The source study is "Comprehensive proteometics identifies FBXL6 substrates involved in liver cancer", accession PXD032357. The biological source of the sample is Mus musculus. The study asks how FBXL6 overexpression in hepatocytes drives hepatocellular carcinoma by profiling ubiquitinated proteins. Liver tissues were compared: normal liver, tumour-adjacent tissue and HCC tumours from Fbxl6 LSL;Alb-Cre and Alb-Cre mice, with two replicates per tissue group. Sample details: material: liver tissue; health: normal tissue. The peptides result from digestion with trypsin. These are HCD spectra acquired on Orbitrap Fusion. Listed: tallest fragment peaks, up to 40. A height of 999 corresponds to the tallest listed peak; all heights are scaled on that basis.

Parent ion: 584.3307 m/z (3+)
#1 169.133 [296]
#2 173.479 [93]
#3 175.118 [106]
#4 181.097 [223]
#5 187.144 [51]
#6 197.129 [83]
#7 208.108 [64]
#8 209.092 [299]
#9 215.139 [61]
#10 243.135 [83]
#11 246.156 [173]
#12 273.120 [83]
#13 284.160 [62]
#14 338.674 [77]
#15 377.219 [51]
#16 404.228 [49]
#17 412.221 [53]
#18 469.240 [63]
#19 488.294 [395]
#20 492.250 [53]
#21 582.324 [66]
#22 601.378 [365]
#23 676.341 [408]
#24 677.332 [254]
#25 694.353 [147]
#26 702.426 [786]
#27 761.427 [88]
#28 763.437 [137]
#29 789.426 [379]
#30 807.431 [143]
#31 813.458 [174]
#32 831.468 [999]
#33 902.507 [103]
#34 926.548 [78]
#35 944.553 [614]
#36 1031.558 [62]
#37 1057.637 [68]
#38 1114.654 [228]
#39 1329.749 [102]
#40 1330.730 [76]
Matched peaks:
mz,ion
175.12,y1
246.16,y2
488.29,y3
601.38,y4
702.43,y5
831.47,y6
944.55,y7
1057.64,y8
1114.65,y9
1329.75,y11
763.44,y13²⁺
694.35,b7
807.43,b8
813.46,y6-H2O
926.55,y7-H2O
208.11,b2-H2O
209.09,b2-NH3
404.23,b4-H2O
492.25,b5-NH3
676.34,b7-H2O
677.33,b7-NH3
789.43,b8-H2O
902.51,b9-H2O
1031.56,b10-H2O
169.13,int(PV-CO)
187.14,int(TL-CO)
197.13,int(PV)
215.14,int(TL)
243.14,int(LE)
273.12,int(SQG)
284.16,int(PVS)
412.22,int(PVSQ)
469.24,int(PVSQG)
582.32,int(PVSQGL)
Likeliest peptide: QPPVSQGLLETLK(gg)AR (prob. 99%)
Elemental formula: C76H131N23O24; Precursor mass error: -2.0 ppm; Backbone bonds with an ion: 11 of 14; Residues the ladder does not order: Q1-P2, P3-V4, S5-Q6